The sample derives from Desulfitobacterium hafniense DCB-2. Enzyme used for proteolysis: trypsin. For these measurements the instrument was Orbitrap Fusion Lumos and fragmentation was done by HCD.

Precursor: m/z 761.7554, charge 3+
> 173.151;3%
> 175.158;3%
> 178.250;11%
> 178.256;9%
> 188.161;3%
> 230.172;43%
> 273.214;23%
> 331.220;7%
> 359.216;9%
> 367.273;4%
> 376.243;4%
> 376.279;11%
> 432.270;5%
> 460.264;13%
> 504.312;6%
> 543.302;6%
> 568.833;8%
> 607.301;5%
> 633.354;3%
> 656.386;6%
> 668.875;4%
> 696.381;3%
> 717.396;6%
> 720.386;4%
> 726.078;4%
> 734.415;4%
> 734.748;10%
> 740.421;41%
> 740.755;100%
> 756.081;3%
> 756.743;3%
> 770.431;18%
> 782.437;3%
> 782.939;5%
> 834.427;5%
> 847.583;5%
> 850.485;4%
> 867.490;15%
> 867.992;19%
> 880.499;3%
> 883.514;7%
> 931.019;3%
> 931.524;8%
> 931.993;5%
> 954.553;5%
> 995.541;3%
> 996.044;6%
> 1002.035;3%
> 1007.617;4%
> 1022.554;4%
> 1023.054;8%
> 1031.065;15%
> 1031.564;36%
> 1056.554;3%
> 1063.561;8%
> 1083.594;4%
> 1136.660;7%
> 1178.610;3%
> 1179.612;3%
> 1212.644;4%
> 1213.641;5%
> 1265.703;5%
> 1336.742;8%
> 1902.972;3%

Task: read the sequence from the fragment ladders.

The neutral mass calculated from the precursor m/z 761.7554 and charge 3+ is 2282.244 Da.

Start at 19.018 (water plus a proton) and follow the y series from the C-terminus:
y1 376.279: +357.261 = K(+229.16)
y3 847.583: +471.304 = a gap (could be K(+229.16) + N, in either order)
y4 1007.617: +160.034 = C(+57.02)
y5 1136.660: +129.043 = E
y6 1265.703: +129.043 = E
y7 1336.742: +71.039 = A
From the end of the y ladder to the whole peptide (MH+): 946.51 = a gap (residues unknown)

b series from the N-terminal end, starting value H+ (1.007):
b1 359.216: +358.209 = E with the terminal +229.16
b2 460.264: +101.048 = T
b3 607.301: +147.037 = M(+15.99)
b4 720.386: +113.085 = L/I
b5 834.427: +114.041 = N

b 834.427 plus y 1336.742 differs from the neutral mass plus two protons by 113.09 = L/I

Combined: (tmt)-ETM(ox)LNLAEEC(cam)<471.304>K(tmt). These steps give only the mass of each gap. Mass does not tell L from I, so L stands for either.

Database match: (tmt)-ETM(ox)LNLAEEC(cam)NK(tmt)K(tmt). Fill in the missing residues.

471.304: NK(tmt), 471.301 by calculation
Its calculated mass is 2282.222 Da, and the precursor gives 2282.244.

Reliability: high
Identified fragments: 376.279 -> y1; 367.273 -> y2^2+; 847.583 -> y3; 1007.617 -> y4; 504.312 -> y4^2+; 1136.660 -> y5; 568.833 -> y5^2+; 1265.703 -> y6; 633.354 -> y6^2+; 1336.742 -> y7; 668.875 -> y7^2+; 782.437 -> y9^2+; 359.216 -> b1; 460.264 -> b2; 607.301 -> b3; 720.386 -> b4; 834.427 -> b5; 543.302 -> b3-CH4SO; 656.386 -> b4-CH4SO; 770.431 -> b5-CH4SO; 883.514 -> b6-CH4SO; 954.553 -> b7-CH4SO; 1083.594 -> b8-CH4SO; 1212.644 -> b9-CH4SO; 331.220 -> a1; 432.270 -> a2; 740.421 -> p-CH4SO^3+; 756.081 -> p-NH3^3+; 230.172 -> intact tag; 740.755 -> p-CH4SO^3+ iso1; 782.939 -> y9^2+ iso1; 1213.641 -> b9-CH4SO iso1